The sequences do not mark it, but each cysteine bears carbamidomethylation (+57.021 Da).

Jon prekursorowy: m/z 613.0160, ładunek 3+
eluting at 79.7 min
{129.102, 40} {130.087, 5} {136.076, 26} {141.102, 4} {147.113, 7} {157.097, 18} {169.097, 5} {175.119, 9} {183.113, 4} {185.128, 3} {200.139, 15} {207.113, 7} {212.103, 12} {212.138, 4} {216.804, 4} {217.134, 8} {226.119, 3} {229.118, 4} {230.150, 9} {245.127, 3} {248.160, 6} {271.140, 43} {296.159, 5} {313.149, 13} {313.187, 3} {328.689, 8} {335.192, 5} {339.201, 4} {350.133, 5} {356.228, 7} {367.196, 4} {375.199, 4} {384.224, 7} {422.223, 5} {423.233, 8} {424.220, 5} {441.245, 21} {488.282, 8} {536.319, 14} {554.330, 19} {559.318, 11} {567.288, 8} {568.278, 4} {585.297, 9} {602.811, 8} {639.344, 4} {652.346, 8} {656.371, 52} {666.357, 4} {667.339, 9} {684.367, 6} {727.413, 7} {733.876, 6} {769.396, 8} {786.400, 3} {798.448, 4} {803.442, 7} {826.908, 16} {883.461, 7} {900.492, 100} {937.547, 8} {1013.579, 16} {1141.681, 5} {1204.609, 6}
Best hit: GVNIPNTKIPFPALAER
Conf.: confident
Theoretical neutral mass: 1836.0258 Da | Mass error: +0.2 ppm | Explained intensity: 67% | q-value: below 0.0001 | Organism: Streptococcus mutans | Observed mass: 1836.026 Da | Order not fixed by the main ion series: G1-V2, P5-T7, A15-E16
Fragment matches:
{129.102, 40}[a_2+] {130.087, 5}[?] {136.076, 26}[?] {141.102, 4}[internal PA-CO] {147.113, 7}[?] {157.097, 18}[b_2+] {169.097, 5}[internal PA] {175.119, 9}[y_1+] {183.113, 4}[?] {185.128, 3}[internal AL] {200.139, 15}[?] {207.113, 7}[?] {212.103, 12}[internal PN] {212.138, 4}[internal TK-H2O] {216.804, 4}[?] {217.134, 8}[internal PF-CO] {226.119, 3}[?] {229.118, 4}[?] {230.150, 9}[internal TK] {245.127, 3}[internal PF] {248.160, 6}[?] {271.140, 43}[b_3+] {296.159, 5}[?] {313.149, 13}[internal PNT] {313.187, 3}[?] {328.689, 8}[y_6++] {335.192, 5}[?] {339.201, 4}[?] {350.133, 5}[?] {356.228, 7}[a_4+] {367.196, 4}[b_4-NH3+] {375.199, 4}[y_3+] {384.224, 7}[b_4+] {422.223, 5}[?] {423.233, 8}[?] {424.220, 5}[?] {441.245, 21}[internal PNTK] {488.282, 8}[y_4+] {536.319, 14}[?] {554.330, 19}[internal PNTKI] {559.318, 11}[y_5+] {567.288, 8}[?] {568.278, 4}[?] {585.297, 9}[?] {602.811, 8}[?] {639.344, 4}[y_6-NH3+] {652.346, 8}[?] {656.371, 52}[y_6+] {666.357, 4}[?] {667.339, 9}[?] {684.367, 6}[?] {727.413, 7}[y_13++] {733.876, 6}[?] {769.396, 8}[?] {786.400, 3}[?] {798.448, 4}[?] {803.442, 7}[y_7+] {826.908, 16}[?] {883.461, 7}[y_8-NH3+] {900.492, 100}[y_8+] {937.547, 8}[b_9+] {1013.579, 16}[y_9+] {1141.681, 5}[y_10+] {1204.609, 6}[?]

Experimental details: Sample organism: Streptococcus mutans serotype C. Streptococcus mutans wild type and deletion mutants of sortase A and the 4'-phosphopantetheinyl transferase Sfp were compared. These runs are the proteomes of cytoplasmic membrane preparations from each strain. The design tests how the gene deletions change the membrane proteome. The sample: material: cytoplasmic membrane; medium: Terleckyj defined medium; genotype: sfp deletion. Enzymatic digestion was performed using trypsin. What were the spectra measured on? Q Exactive HF.